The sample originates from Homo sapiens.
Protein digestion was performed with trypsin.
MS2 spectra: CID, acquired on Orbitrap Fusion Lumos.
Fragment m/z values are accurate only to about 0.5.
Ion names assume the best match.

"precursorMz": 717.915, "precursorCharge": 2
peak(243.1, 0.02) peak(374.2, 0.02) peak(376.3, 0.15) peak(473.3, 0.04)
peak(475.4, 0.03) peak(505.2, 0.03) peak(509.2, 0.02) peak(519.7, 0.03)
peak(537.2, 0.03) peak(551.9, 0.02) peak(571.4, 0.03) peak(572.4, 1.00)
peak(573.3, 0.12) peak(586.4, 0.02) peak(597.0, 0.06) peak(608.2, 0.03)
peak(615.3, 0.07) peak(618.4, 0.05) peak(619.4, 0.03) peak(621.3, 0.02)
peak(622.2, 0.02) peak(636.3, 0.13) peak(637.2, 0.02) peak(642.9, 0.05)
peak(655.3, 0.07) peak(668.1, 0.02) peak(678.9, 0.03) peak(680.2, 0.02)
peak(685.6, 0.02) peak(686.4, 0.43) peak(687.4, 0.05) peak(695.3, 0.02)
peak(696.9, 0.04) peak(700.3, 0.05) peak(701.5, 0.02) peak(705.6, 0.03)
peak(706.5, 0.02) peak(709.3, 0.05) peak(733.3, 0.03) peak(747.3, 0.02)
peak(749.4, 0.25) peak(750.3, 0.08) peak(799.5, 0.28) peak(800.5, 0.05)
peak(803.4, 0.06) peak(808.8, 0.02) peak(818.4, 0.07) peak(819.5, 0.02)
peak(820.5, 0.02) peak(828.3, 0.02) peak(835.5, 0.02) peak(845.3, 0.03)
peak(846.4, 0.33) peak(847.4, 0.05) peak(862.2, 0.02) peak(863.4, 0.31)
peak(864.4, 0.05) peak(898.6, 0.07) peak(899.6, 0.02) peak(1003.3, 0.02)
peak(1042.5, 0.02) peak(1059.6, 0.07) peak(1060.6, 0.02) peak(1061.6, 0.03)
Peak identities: 376.3 -> y1 | 475.4 -> y2 | 572.4 -> y3 | 686.4 -> y4 | 799.5 -> y5 | 898.6 -> y6 | 1061.6 -> y7 | 243.1 -> b2 | 374.2 -> b3 | 537.2 -> b4 | 636.3 -> b5 | 749.4 -> b6 | 863.4 -> b7 | 1059.6 -> b9 | 618.4 -> b5-H2O | 845.3 -> b7-H2O | 846.4 -> b7-NH3 | 1042.5 -> b9-NH3 | 573.3 -> y3 isotope | 619.4 -> b5-H2O isotope | 637.2 -> b5 isotope | 687.4 -> y4 isotope | 750.3 -> b6 isotope | 800.5 -> y5 isotope | 847.4 -> b7-NH3 isotope | 864.4 -> b7 isotope | 899.6 -> y6 isotope | 1060.6 -> b9 isotope
Shortlist:
1. LEMYVLNPVK(+229.16) (near certain)
Modified residues: a TMT 6/10/11-plex tag on K10; Intensity explained: 77%; Cleavages seen: 8 of 9; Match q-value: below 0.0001; Protein match: Microtubule-associated protein 1B (MAP1B, P46821); Protein positions: 420-429; Taxon: Homo sapiens